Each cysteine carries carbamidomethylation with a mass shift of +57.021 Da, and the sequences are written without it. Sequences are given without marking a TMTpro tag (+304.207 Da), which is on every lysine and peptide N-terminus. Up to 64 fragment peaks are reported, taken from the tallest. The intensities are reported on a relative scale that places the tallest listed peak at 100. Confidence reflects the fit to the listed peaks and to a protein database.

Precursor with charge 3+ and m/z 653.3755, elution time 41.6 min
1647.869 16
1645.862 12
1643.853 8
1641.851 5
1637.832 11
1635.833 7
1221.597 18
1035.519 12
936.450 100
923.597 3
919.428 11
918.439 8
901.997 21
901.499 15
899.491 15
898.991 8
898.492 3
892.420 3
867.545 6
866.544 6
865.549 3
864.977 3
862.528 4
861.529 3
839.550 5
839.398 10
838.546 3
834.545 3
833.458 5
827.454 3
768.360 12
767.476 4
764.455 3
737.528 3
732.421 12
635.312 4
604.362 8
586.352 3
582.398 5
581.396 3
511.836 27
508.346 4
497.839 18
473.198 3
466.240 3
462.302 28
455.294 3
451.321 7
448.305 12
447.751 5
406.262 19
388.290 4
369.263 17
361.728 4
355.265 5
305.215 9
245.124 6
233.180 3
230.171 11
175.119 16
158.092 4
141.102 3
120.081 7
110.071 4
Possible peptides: {"KWVPAGGSTGFSR": "99%"}
Chemical formula: C77[13C]14H142N20[15N]4O23
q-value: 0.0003
Species: Homo sapiens
Precursor neutral mass: 1957.105 Da
Peak annotations: 175.119 = y1, 466.240 = y4, 768.360 = y8, 839.398 = y9, 936.450 = y10, 1035.519 = y11, 1221.597 = y12, 369.263 = b1++, 923.597 = b2, 462.302 = b2++, 511.836 = b3++, 158.092 = y1-NH3, 245.124 = y2-NH3, 918.439 = y10-H2O, 919.428 = y10-NH3, 120.081 = immonium F, 305.215 = intact tag

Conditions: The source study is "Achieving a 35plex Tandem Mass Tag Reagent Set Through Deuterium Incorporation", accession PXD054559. Taxonomy: Homo sapiens. Sample details: material: cells. Proteolysis: trypsin. Fragmentation was carried out by HCD.